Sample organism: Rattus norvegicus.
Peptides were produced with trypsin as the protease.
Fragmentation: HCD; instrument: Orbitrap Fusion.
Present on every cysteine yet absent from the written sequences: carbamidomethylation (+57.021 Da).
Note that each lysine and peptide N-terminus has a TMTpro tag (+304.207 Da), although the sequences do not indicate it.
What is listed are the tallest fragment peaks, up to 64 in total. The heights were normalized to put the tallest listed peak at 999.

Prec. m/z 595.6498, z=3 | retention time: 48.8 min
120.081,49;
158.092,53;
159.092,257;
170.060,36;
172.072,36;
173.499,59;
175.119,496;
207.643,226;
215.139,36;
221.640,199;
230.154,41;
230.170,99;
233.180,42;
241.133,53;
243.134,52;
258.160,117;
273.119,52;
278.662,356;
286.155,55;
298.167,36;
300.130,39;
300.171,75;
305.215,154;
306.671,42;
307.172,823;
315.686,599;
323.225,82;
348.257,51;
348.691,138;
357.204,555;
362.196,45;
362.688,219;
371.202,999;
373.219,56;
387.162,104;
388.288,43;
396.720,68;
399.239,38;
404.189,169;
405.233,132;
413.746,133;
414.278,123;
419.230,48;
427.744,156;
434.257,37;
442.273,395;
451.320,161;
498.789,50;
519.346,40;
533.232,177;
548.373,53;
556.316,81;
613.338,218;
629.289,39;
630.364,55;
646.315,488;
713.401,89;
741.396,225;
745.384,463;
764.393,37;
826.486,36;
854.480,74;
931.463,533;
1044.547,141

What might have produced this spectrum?
HNGQIWVLENDR (prob. 99%)

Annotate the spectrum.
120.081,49 n/a;
158.092,53 y1-NH3;
159.092,257 imm. W;
170.060,36 n/a;
172.072,36 internal-NG;
173.499,59 n/a;
175.119,496 y1;
207.643,226 n/a;
215.139,36 internal-LE-CO;
221.640,199 b1++;
230.154,41 n/a;
230.170,99 n/a;
233.180,42 n/a;
241.133,53 n/a;
243.134,52 internal-LE;
258.160,117 internal-WV-CO;
273.119,52 y2-NH3;
278.662,356 b2++;
286.155,55 internal-WV;
298.167,36 b3-H2O++;
300.130,39 internal-NGQ;
300.171,75 internal-IW;
305.215,154 cleaved tag;
306.671,42 n/a;
307.172,823 b3++;
315.686,599 n/a;
323.225,82 n/a;
348.257,51 n/a;
348.691,138 n/a;
357.204,555 n/a;
362.196,45 b4-H2O++;
362.688,219 b4-NH3++;
371.202,999 b4++;
373.219,56 n/a;
387.162,104 y3-NH3;
388.288,43 n/a;
396.720,68 n/a;
399.239,38 internal-IWV;
404.189,169 y3;
405.233,132 n/a;
413.746,133 n/a;
414.278,123 a1;
419.230,48 b5-NH3++;
427.744,156 b5++;
434.257,37 n/a;
442.273,395 b1;
451.320,161 n/a;
498.789,50 n/a;
519.346,40 n/a;
533.232,177 y4;
548.373,53 n/a;
556.316,81 b2;
613.338,218 b3;
629.289,39 y5-NH3;
630.364,55 n/a;
646.315,488 y5;
713.401,89 a4;
741.396,225 b4;
745.384,463 y6;
764.393,37 n/a;
826.486,36 a5;
854.480,74 b5;
931.463,533 y7;
1044.547,141 y8

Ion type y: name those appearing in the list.
y1, y3, y4, y5, y6, y7 and y8.

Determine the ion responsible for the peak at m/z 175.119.
The peak at m/z 175.119 is assigned to y1, which represents the last residue (R), charge 1+.